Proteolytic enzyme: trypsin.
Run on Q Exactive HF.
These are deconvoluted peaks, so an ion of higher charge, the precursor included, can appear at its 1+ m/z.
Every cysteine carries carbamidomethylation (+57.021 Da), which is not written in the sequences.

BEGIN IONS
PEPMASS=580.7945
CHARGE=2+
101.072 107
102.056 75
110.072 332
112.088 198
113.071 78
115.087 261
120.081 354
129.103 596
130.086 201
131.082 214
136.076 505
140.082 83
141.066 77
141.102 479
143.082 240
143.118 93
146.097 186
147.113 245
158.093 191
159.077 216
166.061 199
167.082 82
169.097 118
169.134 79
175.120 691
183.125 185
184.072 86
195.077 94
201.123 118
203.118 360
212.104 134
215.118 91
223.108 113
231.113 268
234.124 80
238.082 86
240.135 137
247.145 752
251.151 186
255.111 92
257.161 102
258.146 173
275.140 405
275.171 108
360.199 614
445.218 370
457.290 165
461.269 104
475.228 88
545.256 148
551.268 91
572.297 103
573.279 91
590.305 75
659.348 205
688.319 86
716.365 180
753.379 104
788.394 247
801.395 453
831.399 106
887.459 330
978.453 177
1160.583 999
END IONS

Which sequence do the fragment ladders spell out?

Taking the precursor at m/z 580.7945 with its charge of 2+, we get a neutral mass of 1159.574 Da.

With water plus a proton (19.018) as the starting point, the y ladder from the C-terminus reads:
y1 175.120: +156.102 = R
y3 360.199: +185.079 = a gap that fits A + N, or G + Q (order open)
y4 475.228: +115.029 = D
y6 716.365: +241.137 = a gap that fits L/I + Q (order open)
y7 831.399: +115.034 = D
Subtract the last y ion from the whole peptide (MH+): 329.18 = a gap (residues unknown)

b ions in order from the N-terminus, measured from a proton (1.007):
b1 183.125: +182.118 = R with the terminal +26.02
b3 445.218: +262.093 = a gap that fits D + F, or M + M (order open)
b4 573.279: +128.061 = Q
b6 801.395: +228.116 = a gap that fits D + L/I, or E + V (order open)
From the end of the b ladder to the whole peptide (MH+, less water): 341.18 = a gap (residues unknown)

Given the precursor mass, the b ion at 183.125 and the y ion at 831.399 break bonds that are 147.06 apart: F
Given the precursor mass, the b ion at 573.279 and the y ion at 475.228 break bonds that are 113.08 apart: L/I

Together the steps give [+26.0157]-RFDQLD(185.079 Da)R, with each open stretch written as its mass. I and L are not distinguished.

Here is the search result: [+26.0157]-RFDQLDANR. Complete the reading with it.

185.079 Da is AN, whose residues add up to 185.080.
The peptide's calculated mass is 1159.573 Da.

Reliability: 85%
Fragment annotation: 101.072 -> imm Q, 112.088 -> imm R-NH3, 120.081 -> imm F, 158.093 -> y1-NH3+, 175.120 -> y1+, 183.125 -> b1+, 360.199 -> y3+, 445.218 -> b3+, 475.228 -> y4+, 573.279 -> b4+, 716.365 -> y6+, 801.395 -> b6+, 831.399 -> y7+, 1160.583 -> parent+